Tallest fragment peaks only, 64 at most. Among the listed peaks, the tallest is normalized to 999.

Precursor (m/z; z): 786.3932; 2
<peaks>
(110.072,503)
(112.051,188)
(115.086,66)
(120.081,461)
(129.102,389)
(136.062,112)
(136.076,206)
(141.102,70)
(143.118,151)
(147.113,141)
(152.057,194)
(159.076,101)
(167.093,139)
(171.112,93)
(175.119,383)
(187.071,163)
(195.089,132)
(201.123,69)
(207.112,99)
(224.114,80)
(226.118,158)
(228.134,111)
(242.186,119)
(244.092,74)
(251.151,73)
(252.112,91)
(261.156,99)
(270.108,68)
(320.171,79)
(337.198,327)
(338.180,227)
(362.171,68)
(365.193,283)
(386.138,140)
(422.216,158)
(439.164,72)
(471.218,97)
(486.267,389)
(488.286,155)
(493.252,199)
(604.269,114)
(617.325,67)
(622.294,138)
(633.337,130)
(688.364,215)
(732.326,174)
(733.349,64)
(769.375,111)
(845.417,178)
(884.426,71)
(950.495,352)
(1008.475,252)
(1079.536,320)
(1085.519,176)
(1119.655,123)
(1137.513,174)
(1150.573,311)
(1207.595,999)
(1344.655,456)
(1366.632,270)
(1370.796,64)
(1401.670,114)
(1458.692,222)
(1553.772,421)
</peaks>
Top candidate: IGGHGAEYVAEALER, very high
Mods: none
Calculated monoisotopic mass: 1570.7740 Da
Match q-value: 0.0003
From protein: Alpha-globin (Hbat1, A8DUV1)
Protein's organism: Mus musculus
Observed mass: 1570.772 Da
Order not fixed by the main ion series: Y8-V9, A12-E14
Fragment matches: 175.12 (y1); 488.29 (y4); 617.33 (y5); 688.36 (y6); 950.50 (y8); 1079.54 (y9); 1150.57 (y10); 1207.60 (y11); 1344.66 (y12); 1401.67 (y13); 1458.69 (y14); 171.11 (b2); 228.13 (b3); 365.19 (b4); 422.22 (b5); 493.25 (b6); 622.29 (b7); 884.43 (b9); 143.12 (a2); 337.20 (a4); 167.09 (internal-GH-CO); 195.09 (internal-GH); 252.11 (internal-GGH); 110.07 (imm. H); 136.08 (imm. Y)

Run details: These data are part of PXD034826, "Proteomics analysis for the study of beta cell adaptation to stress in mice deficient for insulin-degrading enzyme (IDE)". The sample analysed here came from Mus musculus. Sample details: strain: NOD; material: pancreatic islets. The sample was digested using trypsin. The instrument was timsTOF. Multiply charged fragments may be listed at their singly charged m/z, since the data were charge-deconvoluted.